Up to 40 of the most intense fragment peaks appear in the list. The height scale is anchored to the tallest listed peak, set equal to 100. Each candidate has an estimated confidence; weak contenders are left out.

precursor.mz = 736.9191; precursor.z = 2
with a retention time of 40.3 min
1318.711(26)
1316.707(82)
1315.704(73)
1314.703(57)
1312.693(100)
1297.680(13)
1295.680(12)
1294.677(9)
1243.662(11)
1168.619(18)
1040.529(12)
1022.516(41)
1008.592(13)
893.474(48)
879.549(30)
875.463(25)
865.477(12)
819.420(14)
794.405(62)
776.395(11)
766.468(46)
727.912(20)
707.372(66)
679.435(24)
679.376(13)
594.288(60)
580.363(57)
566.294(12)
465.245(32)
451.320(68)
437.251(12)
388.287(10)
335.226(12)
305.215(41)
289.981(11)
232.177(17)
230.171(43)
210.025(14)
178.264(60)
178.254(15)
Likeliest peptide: [+304.2071]-C[+57.0215]ELSVEK[+304.2071] (confident)
Modifications: a TMTpro tag on the N-terminus, carbamidomethylation on C1 and a TMTpro tag on K7 | Chemical formula: C51[13C]14H111N11[15N]4O20S | Theoretical neutral mass: 1471.8202 Da | Share of listed intensity explained: 53% | Bond coverage: 6 of 6 | Species: Mus musculus | Measured neutral mass: 1471.824 Da
Peaks accounted for:
- 451.320: y1
- 580.363: y2
- 679.435: y3
- 766.468: y4
- 879.549: y5
- 1008.592: y6
- 465.245: b1
- 594.288: b2
- 707.372: b3
- 794.405: b4
- 893.474: b5
- 1022.516: b6
- 776.395: b4-H2O
- 875.463: b5-H2O
- 437.251: a1
- 566.294: a2
- 679.376: a3
- 865.477: a5
- 727.912: p-H2O++
- 305.215: tag ion

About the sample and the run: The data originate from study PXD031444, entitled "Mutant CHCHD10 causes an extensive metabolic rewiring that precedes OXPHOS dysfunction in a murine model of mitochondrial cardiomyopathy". The specimen is from Mus musculus. Heart tissue was minced, homogenized and lysed in 9 M urea, 50 mM Tris pH 8 with phosphatase and protease inhibitors. LC-MS/MS was run on an Orbitrap Fusion Lumos. Protease used: trypsin. Instrument = Orbitrap Fusion Lumos; fragmentation = HCD.